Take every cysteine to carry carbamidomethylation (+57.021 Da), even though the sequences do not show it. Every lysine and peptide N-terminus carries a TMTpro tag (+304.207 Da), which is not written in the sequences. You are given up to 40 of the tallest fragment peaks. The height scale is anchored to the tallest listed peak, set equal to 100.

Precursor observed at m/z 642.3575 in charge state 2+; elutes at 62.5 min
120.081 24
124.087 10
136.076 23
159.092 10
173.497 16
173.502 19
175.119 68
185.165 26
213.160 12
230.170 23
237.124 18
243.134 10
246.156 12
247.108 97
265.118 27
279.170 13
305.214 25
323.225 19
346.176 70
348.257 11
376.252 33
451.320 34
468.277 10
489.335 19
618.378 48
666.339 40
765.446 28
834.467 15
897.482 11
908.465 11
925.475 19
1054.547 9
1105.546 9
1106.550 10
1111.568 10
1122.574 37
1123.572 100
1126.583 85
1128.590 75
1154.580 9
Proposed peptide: AIEFCIAR
Estimated confidence: high, 99%
Modifications: only the fixed ones | Molecular formula: C51[13C]7H95N13[15N]2O15S | Calculated monoisotopic mass: 1282.7028 Da | Backbone bonds with an ion: 7 of 7 | From protein: Tripeptidyl-peptidase 2 (Tpp2, Q64560) | Residues: 729-736 | Taxon: Rattus norvegicus | Neutral mass: 1282.700 Da
Ion assignments: 120.081 is imm. F, 175.119 is y1, 246.156 is y2, 305.214 is cleaved tag, 348.257 is a1, 376.252 is b1, 489.335 is b2, 618.378 is b3, 666.339 is y5, 765.446 is b4, 897.482 is a5, 908.465 is y7, 925.475 is b5

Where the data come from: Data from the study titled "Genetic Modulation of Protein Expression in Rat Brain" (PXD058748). Taxonomy: Rattus norvegicus. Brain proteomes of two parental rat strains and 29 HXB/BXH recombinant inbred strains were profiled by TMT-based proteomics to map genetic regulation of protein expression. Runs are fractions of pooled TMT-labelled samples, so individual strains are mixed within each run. Experimental condition: material: whole brain. Digestion enzyme: trypsin. The measurements used Orbitrap Fusion as the mass spectrometer and HCD for fragmentation.